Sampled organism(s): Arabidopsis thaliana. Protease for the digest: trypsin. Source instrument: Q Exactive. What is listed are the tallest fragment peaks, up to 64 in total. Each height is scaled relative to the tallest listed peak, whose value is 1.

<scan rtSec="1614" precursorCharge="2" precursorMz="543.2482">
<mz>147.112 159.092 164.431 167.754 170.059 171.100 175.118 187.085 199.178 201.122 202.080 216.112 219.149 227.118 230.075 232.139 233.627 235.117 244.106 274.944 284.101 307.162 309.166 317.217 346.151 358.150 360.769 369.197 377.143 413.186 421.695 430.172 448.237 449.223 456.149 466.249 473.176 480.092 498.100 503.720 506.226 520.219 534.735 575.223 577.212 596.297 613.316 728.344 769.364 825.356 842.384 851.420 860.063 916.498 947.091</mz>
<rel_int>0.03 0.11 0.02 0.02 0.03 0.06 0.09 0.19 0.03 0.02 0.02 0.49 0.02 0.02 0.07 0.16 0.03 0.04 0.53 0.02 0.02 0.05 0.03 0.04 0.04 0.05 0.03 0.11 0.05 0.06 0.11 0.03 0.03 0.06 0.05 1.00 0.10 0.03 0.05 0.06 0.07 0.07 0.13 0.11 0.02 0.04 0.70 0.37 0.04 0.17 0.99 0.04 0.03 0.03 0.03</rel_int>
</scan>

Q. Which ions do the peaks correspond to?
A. y1 +R (175.118); y2 +G (232.139); y3 +H (369.197); y4 +P (466.249); y4(2+) (233.627); y5 +F (613.316); y5(2+) (307.162); y6 +D (728.344); y7 +N (842.384); y7(2+) (421.695); b2 +GW (244.106); b3 +N (358.150); b4 +D (473.176); y4-H2O (448.237); y4-NH3 (449.223); y5-NH3 (596.297); y7-NH3 (825.356); y7-NH3(2+) (413.186); y8-NH3(2+) (506.226); b4-NH3 (456.149); a2 (216.112); prec-NH3(2+) (534.735); ND-CO internal (202.080); ND internal (230.075); PH internal (235.117); NDF internal (377.143); imm W (159.092)

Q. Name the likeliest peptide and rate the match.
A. GWNDFPHGR (confidence 0.99)

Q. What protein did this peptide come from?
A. Methylenetetrahydrofolate reductase (NADH) 1 (MTHFR1, Q9SE60), residues 345 to 353; number of other genes with the same peptide: 1.

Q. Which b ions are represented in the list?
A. b2, b3 and b4.

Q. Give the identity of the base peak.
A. The signal at m/z 466.249 is annotated y4: the last 4 residues (PHGR), charge 1+.